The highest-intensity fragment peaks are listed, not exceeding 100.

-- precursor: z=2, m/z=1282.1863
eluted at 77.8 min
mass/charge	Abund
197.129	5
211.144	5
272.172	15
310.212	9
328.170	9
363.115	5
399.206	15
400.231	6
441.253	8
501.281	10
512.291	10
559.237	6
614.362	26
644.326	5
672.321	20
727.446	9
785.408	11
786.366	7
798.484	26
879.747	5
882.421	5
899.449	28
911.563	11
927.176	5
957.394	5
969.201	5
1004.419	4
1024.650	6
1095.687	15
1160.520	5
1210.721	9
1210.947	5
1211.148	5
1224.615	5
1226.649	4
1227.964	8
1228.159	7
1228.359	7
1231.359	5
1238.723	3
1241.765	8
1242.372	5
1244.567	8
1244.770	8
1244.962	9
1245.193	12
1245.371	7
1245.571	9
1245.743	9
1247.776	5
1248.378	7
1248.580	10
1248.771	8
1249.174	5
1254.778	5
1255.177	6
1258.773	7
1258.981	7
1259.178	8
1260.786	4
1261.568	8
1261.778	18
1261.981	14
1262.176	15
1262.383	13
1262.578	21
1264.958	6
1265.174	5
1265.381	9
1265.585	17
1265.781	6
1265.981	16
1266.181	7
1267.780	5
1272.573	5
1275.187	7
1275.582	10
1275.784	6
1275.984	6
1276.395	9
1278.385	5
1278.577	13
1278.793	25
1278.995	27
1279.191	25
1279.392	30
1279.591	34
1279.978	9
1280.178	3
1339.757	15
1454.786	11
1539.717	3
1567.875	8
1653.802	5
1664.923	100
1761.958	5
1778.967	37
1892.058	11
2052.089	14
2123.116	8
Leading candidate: IPVMAC(cam)LNPLDEDALIAILTQPR
Match probability: 99%
Mods: carbamidomethylation on C6
Precursor mass error: +1.2 ppm
Intensity explained: 44%
Backbone bonds with an ion: 20 of 22
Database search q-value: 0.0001
From protein: ATP-dependent Clp protease ATP-binding subunit ClpX (clpX, Q55510)
Protein's organism: Synechocystis sp.
Neutral mass: 2562.358 Da
Stretches of unproven order: I1-P2, P22-R23
Peak annotations: y2 = 272.17; y3 = 400.23; y4 = 501.28; y5 = 614.36; y6 = 727.45; y7 = 798.48; y8 = 911.56; y9 = 1024.65; y10 = 1095.69; y11 = 1210.72; y12 = 1339.76; y13 = 1454.79; y14 = 1567.88; y15 = 1664.92; y16 = 1778.97; y17 = 1892.06; y18 = 2052.09; y19 = 2123.12; b2 = 211.14; b3 = 310.21; b4 = 441.25; b5 = 512.29; b6 = 672.32; b7 = 785.41; b8 = 899.45; b11 = 1224.62; b14 = 1539.72; b8-NH3 = 882.42; a6 = 644.33; int PV = 197.13; int PVM = 328.17; int MAC(cam) = 363.12; int PVMA = 399.21; int PVMAC(cam) = 559.24

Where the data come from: This sample is of Synechocystis sp. PCC 6803 substr. GT-I origin. Recorded for this sample: strain: PCC 6803 substrain GT-I; material: cells; medium: BG-11; setting: turbidostat photobioreactor, artificial day-night light regime, 7% CO2. Enzyme used for proteolysis: trypsin. MS instrument: Q Exactive HF | fragmentation: HCD.